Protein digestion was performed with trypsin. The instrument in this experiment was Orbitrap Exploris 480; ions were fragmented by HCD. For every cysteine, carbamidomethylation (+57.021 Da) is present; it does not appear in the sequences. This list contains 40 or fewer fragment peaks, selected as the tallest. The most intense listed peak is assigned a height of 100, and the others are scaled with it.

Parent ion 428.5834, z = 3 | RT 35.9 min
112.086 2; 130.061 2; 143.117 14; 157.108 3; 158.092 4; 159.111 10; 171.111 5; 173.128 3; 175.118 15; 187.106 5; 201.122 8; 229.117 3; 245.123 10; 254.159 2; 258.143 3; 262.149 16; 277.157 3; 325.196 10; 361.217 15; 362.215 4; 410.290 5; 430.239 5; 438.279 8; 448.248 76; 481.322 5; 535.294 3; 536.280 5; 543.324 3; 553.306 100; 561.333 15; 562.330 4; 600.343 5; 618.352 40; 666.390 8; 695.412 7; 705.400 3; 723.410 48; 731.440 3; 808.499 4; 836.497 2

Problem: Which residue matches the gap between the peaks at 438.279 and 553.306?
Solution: Spacing 115.027 -> aspartate (D), residue mass 115.027.

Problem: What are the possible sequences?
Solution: RPAIDIGLSVSR, 99%

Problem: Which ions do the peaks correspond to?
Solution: 553.306 -> b5, 448.248 -> y4, 723.410 -> b7, 618.352 -> y6, 262.149 -> y2, 361.217 -> y3, 561.333 -> y5, 175.118 -> y1, 143.117 -> int(IG-CO), 325.196 -> b3, 245.123 -> y2-NH3, 159.111 -> int(SV-CO), 438.279 -> b4, 666.390 -> b6, 201.122 -> int(LS), 695.412 -> a7, 187.106 -> int(SV), 171.111 -> int(IG), 600.343 -> y6-H2O, 536.280 -> b5-NH3, 430.239 -> y4-H2O, 808.499 -> a8, 158.092 -> y1-NH3, 157.108 -> y1-H2O, 229.117 -> int(ID), 277.157 -> b5^2, 705.400 -> b7-H2O, 535.294 -> b5-H2O, 258.143 -> int(GLS), 173.128 -> int(LS-CO), 731.440 -> y7, 543.324 -> y5-H2O, 836.497 -> b8, 112.086 -> imm R-NH3, 254.159 -> b2

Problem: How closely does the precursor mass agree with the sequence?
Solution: m/z (calc) = 428.5859; error = -5.7 ppm.